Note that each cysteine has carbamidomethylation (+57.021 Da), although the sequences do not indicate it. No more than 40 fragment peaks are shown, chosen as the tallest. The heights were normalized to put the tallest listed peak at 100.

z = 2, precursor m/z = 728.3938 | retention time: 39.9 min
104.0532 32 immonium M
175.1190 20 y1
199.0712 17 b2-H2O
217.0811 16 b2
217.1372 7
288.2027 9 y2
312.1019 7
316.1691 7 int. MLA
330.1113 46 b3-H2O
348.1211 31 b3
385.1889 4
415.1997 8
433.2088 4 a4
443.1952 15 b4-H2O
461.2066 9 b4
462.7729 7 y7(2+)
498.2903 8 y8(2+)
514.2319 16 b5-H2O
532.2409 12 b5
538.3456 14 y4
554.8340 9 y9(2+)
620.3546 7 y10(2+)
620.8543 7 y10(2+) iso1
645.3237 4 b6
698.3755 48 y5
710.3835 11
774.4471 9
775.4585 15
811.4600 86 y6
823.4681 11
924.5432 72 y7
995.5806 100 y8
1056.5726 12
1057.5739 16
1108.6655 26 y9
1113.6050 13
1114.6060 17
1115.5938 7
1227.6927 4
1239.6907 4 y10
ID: ESMLAILCHILR, confident
Mods: only the fixed ones
Error: -0.5 ppm
Intensity explained: 82%
Bond coverage: 9 of 11
Organism: Homo sapiens
Neutral mass: 1454.773 Da

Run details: The sample was prepared from Homo sapiens. Sample details: run type: fraction series; strain: Hep3B; material: cells; health: hepatocellular carcinoma; method: Q Exactive, data-dependent LC-MS/MS; fraction: fraction 22. The peptide ions were fragmented by HCD.